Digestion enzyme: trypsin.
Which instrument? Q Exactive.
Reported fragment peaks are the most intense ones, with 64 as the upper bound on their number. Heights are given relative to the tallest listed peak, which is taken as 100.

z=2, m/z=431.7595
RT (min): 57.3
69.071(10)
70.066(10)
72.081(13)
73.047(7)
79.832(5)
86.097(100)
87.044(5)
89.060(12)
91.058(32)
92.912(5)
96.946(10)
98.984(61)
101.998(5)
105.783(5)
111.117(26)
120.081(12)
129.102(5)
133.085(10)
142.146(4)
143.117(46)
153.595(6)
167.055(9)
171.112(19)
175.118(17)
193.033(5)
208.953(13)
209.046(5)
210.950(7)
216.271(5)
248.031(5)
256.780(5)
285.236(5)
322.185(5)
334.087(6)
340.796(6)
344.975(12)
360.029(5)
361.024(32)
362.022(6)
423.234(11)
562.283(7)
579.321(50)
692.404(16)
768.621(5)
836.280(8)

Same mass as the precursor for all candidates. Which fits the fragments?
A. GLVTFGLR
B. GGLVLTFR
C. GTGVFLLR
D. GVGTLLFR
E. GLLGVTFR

Candidate E.

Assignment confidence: 99%
Interpreted peaks:
| m/z | ion |
|---|---|
| 175.12 | y1 +R |
| 322.19 | y2 +F |
| 423.23 | y3 +T |
| 579.32 | y5 +GV |
| 692.40 | y6 +L |
| 171.11 | b2 +GL |
| 143.12 | a2 |
| 72.08 | immonium V |
| 86.10 | immonium L/I |
| 120.08 | immonium F |